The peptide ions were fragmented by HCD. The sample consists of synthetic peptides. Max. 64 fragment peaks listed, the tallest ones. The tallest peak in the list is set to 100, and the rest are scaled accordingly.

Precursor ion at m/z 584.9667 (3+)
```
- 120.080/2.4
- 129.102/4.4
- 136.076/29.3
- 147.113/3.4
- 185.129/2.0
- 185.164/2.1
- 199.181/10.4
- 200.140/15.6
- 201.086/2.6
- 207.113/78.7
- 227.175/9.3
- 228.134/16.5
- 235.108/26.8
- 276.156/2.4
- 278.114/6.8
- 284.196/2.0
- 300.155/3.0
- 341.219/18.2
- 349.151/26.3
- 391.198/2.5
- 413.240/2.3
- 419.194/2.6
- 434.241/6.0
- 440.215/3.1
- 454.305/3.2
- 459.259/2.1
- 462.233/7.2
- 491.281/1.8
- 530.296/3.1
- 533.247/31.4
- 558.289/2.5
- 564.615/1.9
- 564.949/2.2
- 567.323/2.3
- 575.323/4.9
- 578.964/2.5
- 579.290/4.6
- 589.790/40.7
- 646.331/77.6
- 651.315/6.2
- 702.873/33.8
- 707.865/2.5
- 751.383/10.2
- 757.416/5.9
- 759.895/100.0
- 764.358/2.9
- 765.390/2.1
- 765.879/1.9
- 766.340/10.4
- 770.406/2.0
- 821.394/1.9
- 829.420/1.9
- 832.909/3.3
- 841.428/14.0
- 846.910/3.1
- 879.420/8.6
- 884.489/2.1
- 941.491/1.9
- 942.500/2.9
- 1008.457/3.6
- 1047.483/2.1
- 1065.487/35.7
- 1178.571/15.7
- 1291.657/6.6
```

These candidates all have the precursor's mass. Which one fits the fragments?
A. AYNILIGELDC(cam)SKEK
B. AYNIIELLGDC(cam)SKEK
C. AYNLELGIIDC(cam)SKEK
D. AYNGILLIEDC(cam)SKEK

A (AYNILIGELDC(cam)SKEK). Matching the b and y ions to the spectrum gives 21 for A, 16 for B, 15 for C and 11 for D.

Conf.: near certain
Annotated peaks:
| m/z | ion |
|---|---|
| 759.895 | y13^2 |
| 207.113 | a2 |
| 646.331 | y11^2 |
| 589.790 | y10^2 |
| 1065.487 | y9 |
| 702.873 | y12^2 |
| 533.247 | y9^2 |
| 136.076 | imm Y |
| 235.108 | b2 |
| 349.151 | b3 |
| 341.219 | int(NIL) |
| 228.134 | int(NI) |
| 1178.571 | y10 |
| 200.140 | int(NI-28) |
| 841.428 | y14^2 |
| 199.181 | int(IL-28) |
| 766.340 | y6 |
| 751.383 | y13-17^2 |
| 227.175 | int(IL) |
| 879.420 | y7 |
| 462.233 | b4 |
| 278.114 | int(YN) |
| 1291.657 | y11 |
| 651.315 | y5 |
| 434.241 | a4 |
| 575.323 | b5 |
| 579.290 | precursor-17^3 |
| 129.102 | y1-18 |
| 1008.457 | y8 |
| 147.113 | y1 |
| 832.909 | y14-17^2 |
| 454.305 | int(NILI) |
| 440.215 | y7^2 |
| 300.155 | int(IGE) |
| 578.964 | precursor-18^3 |
| 391.198 | int(YNI) |
| 558.289 | b5-17 |
| 276.156 | y2 |
| 413.240 | int(LIGE) |
| 1047.483 | y9-18 |
| 284.196 | int(LIG) |
| 491.281 | y4 |